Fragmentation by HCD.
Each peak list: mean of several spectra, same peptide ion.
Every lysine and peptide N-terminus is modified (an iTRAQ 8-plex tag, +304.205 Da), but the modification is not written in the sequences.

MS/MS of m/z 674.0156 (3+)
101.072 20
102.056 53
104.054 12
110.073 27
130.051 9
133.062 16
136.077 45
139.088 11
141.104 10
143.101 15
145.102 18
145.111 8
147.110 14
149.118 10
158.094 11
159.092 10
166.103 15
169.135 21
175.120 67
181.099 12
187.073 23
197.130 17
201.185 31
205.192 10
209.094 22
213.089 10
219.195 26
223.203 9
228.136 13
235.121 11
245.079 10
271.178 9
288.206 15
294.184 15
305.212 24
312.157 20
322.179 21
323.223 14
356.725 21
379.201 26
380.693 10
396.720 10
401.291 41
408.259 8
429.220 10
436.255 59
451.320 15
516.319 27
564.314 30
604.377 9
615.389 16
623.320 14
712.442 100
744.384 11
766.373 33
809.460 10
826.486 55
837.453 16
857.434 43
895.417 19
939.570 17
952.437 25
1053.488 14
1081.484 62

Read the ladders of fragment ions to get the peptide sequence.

For the precursor at m/z 674.0156 in charge state 3+, the neutral mass is 2019.025 Da.

The y series goes from the C-terminus, and its starting value is water plus a proton (19.018):
y1 175.120: +156.102 = R
y2 288.206: +113.086 = L/I
y3 401.291: +113.085 = L/I
y4 516.319: +115.028 = D
y5 615.389: +99.070 = V
y6 712.442: +97.053 = P
y7 826.486: +114.044 = N
y8 939.570: +113.084 = L/I
MH+ minus the last y ion: 1080.46 = a gap, not read here

Reading the b ions from the N-terminus, with a proton (1.007) as the start:
b1 436.255: +435.248 = M with the terminal +304.21
b2 564.314: +128.059 = Q
b4 766.373: +202.059 = possibly A + M, or C + V, or D + S
b5 895.417: +129.044 = E
b6 952.437: +57.020 = G
b7 1081.484: +129.047 = E

Putting the steps together: MQ<gap 202.059>EGELNPVDLLR. This is not a full sequence. Read L as L or I.

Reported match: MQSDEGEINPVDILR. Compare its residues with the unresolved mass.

Gap 202.059 -> SD (202.059)
Its calculated mass is 2019.025 Da, and the precursor gives 2019.025.

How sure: firm, 99%
What each peak is: [(101.072, "imm. Q"), (102.056, "imm. E"), (104.054, "imm. M"), (158.094, "y1-NH3"), (169.135, "PV-CO internal"), (175.120, "y1"), (187.073, "EG internal"), (197.130, "PV internal"), (228.136, "IN internal"), (245.079, "DE internal"), (271.178, "y2-NH3"), (288.206, "y2"), (305.212, "intact tag"), (312.157, "PVD internal"), (356.725, "y6^2"), (401.291, "y3"), (408.259, "a1"), (436.255, "b1"), (516.319, "y4"), (564.314, "b2"), (615.389, "y5"), (712.442, "y6"), (766.373, "b4"), (809.460, "y7-NH3"), (826.486, "y7"), (895.417, "b5"), (939.570, "y8"), (952.437, "b6"), (1053.488, "a7"), (1081.484, "b7")]